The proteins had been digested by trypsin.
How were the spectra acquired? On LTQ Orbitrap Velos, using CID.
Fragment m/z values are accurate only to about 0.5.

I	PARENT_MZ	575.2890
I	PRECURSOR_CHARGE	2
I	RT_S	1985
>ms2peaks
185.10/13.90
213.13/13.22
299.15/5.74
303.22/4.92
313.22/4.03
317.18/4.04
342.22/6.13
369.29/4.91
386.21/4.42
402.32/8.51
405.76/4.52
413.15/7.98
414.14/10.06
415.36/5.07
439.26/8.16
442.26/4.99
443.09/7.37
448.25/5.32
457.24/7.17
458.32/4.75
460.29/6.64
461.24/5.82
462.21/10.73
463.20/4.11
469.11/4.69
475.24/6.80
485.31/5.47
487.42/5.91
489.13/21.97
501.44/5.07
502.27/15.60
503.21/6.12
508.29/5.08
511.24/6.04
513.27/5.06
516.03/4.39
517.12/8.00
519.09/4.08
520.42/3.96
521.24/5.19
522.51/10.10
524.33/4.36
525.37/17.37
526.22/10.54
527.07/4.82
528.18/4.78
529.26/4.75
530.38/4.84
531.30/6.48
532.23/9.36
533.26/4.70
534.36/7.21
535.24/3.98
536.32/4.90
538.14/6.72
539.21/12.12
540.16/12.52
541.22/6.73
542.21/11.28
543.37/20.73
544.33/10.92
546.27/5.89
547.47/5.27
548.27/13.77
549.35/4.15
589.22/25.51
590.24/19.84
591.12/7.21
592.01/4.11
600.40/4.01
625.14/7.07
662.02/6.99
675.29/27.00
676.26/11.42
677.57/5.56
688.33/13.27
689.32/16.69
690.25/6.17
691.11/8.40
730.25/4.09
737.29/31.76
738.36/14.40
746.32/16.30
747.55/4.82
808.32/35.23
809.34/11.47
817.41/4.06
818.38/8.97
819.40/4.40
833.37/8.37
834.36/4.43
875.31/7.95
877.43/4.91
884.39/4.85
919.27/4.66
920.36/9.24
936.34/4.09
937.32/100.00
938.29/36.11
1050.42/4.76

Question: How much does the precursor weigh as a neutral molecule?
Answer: It comes to 1148.563 Da, via (m/z − 1.00728) × 2.

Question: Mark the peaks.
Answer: [(313.22, "y3 +SAK(+8)"), (414.14, "y4 +T"), (737.29, "y6 +YC(cam)"), (808.32, "y7 +A"), (937.32, "y8 +E"), (1050.42, "y9 +I"), (213.13, "b2 +VI"), (342.22, "b3 +E"), (413.15, "b4 +A"), (919.27, "y8-H2O"), (920.36, "y8-NH3"), (185.10, "a2"), (548.27, "a5"), (738.36, "y6 iso1"), (809.34, "y7 iso1"), (938.29, "y8 iso1")]

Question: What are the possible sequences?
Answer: {"VIEAYC(cam)TSAK(+8)": "high, 99%"}

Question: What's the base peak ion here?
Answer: The peak at m/z 937.32 comes from y8, that is, the last 8 residues (EAYCTSAK), charge 1+.